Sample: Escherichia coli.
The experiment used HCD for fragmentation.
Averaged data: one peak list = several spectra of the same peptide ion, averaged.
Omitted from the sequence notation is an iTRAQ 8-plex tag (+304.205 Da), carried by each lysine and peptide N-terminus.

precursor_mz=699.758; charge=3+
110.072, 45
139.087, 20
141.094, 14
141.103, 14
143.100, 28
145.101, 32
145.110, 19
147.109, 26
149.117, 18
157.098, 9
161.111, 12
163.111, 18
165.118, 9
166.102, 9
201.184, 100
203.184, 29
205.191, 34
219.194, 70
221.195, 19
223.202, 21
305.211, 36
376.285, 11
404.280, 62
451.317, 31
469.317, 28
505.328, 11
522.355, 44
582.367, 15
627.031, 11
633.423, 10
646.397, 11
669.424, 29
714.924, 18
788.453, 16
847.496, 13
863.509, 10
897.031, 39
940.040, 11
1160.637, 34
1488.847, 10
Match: VTKPEAGHFAK
Estimated probability: 0.99
Modified residues: only the fixed ones
Monoisotopic mass: 2096.2510 Da
Bond coverage: 9 of 10
Order not shown by the fragments: P4-E5
Peak identities:
110.072, 45 (imm H)
139.087, 20 (?)
141.094, 14 (?)
141.103, 14 (?)
143.100, 28 (?)
145.101, 32 (?)
145.110, 19 (?)
147.109, 26 (?)
149.117, 18 (?)
157.098, 9 (?)
161.111, 12 (?)
163.111, 18 (?)
165.118, 9 (?)
166.102, 9 (?)
201.184, 100 (?)
203.184, 29 (?)
205.191, 34 (?)
219.194, 70 (?)
221.195, 19 (?)
223.202, 21 (?)
305.211, 36 (tag ion)
376.285, 11 (a1+)
404.280, 62 (b1+)
451.317, 31 (y1+)
469.317, 28 (b3++)
505.328, 11 (b2+)
522.355, 44 (y2+)
582.367, 15 (b5++)
627.031, 11 (?)
633.423, 10 (?)
646.397, 11 (b7++)
669.424, 29 (y3+)
714.924, 18 (b8++)
788.453, 16 (b9++)
847.496, 13 (y10++)
863.509, 10 (y5+)
897.031, 39 (?)
940.040, 11 (?)
1160.637, 34 (y8+)
1488.847, 10 (?)